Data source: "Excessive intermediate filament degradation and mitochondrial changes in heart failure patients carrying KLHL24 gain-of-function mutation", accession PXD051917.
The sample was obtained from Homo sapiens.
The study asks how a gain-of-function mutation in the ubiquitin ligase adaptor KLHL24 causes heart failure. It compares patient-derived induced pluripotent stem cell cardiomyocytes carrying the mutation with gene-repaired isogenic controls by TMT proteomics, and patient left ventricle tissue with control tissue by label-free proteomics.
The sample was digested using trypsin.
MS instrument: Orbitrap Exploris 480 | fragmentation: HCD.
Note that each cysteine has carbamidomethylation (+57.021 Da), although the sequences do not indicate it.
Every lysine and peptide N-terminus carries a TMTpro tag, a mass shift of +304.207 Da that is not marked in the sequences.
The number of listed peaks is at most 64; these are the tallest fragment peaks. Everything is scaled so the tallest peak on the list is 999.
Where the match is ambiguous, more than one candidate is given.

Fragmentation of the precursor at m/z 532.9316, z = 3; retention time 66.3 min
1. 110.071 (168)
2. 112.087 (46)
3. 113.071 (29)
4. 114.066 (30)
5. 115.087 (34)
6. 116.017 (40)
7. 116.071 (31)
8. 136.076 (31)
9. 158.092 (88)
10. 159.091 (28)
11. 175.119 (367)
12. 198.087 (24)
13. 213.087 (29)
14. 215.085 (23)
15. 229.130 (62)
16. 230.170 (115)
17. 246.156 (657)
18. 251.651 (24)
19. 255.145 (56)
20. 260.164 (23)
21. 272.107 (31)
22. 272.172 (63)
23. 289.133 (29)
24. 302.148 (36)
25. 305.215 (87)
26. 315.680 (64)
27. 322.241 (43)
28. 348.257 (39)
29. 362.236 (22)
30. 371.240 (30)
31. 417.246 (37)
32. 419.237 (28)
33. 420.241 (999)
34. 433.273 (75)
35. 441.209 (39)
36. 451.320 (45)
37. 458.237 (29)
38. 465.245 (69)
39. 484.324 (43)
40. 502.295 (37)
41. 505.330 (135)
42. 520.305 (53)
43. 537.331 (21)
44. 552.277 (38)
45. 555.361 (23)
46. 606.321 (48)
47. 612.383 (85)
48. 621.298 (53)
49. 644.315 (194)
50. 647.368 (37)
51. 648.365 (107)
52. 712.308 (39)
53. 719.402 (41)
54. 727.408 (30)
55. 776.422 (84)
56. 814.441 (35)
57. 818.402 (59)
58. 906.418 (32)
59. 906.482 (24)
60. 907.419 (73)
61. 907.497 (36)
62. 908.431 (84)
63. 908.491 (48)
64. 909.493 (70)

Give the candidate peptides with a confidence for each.
CSCASDGALVPR (confident, 99%)

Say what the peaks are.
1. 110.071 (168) unknown
2. 112.087 (46) imm. R-NH3
3. 113.071 (29) unknown
4. 114.066 (30) unknown
5. 115.087 (34) unknown
6. 116.017 (40) unknown
7. 116.071 (31) unknown
8. 136.076 (31) unknown
9. 158.092 (88) y1-NH3
10. 159.091 (28) unknown
11. 175.119 (367) y1
12. 198.087 (24) unknown
13. 213.087 (29) unknown
14. 215.085 (23) unknown
15. 229.130 (62) unknown
16. 230.170 (115) unknown
17. 246.156 (657) unknown
18. 251.651 (24) unknown
19. 255.145 (56) y2-NH3
20. 260.164 (23) unknown
21. 272.107 (31) unknown
22. 272.172 (63) y2
23. 289.133 (29) unknown
24. 302.148 (36) unknown
25. 305.215 (87) whole tag
26. 315.680 (64) unknown
27. 322.241 (43) unknown
28. 348.257 (39) unknown
29. 362.236 (22) unknown
30. 371.240 (30) y3
31. 417.246 (37) unknown
32. 419.237 (28) unknown
33. 420.241 (999) unknown
34. 433.273 (75) unknown
35. 441.209 (39) unknown
36. 451.320 (45) unknown
37. 458.237 (29) unknown
38. 465.245 (69) b1
39. 484.324 (43) y4
40. 502.295 (37) unknown
41. 505.330 (135) unknown
42. 520.305 (53) unknown
43. 537.331 (21) unknown
44. 552.277 (38) b2
45. 555.361 (23) y5
46. 606.321 (48) unknown
47. 612.383 (85) y6
48. 621.298 (53) unknown
49. 644.315 (194) unknown
50. 647.368 (37) unknown
51. 648.365 (107) unknown
52. 712.308 (39) b3
53. 719.402 (41) unknown
54. 727.408 (30) y7
55. 776.422 (84) unknown
56. 814.441 (35) y8
57. 818.402 (59) unknown
58. 906.418 (32) unknown
59. 906.482 (24) unknown
60. 907.419 (73) unknown
61. 907.497 (36) unknown
62. 908.431 (84) unknown
63. 908.491 (48) unknown
64. 909.493 (70) unknown